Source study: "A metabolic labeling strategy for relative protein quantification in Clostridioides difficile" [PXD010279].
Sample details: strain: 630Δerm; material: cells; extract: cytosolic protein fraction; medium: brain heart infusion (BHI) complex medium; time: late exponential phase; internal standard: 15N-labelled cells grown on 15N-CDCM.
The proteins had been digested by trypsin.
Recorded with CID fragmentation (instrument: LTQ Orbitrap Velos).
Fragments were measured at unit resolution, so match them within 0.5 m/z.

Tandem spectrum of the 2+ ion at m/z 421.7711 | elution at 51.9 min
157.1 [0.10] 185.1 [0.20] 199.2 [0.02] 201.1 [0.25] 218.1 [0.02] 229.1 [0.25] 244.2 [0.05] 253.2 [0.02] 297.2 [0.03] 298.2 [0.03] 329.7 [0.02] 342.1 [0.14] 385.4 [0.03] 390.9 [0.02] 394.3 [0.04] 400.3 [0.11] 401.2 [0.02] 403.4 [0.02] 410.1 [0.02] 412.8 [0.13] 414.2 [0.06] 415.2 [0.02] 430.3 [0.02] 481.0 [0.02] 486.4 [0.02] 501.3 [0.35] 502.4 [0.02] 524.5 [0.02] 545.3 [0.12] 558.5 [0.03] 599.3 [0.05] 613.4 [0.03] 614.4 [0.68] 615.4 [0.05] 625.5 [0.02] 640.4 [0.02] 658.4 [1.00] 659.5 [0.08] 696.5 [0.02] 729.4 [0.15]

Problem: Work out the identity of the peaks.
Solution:
157.1 → a2
185.1 → b2
201.1 → y2-NH3
218.1 → y2
298.2 → b3
412.8 → parent-H2O^2
430.3 → y4
545.3 → y5
658.4 → y6
659.5 → y6 iso1
696.5 → b7
729.4 → y7

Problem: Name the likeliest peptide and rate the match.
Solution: LALDVLAK - almost certain

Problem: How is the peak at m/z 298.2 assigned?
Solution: For m/z 298.2, the assignment is b3: the first 3 residues (LAL), charge 1+.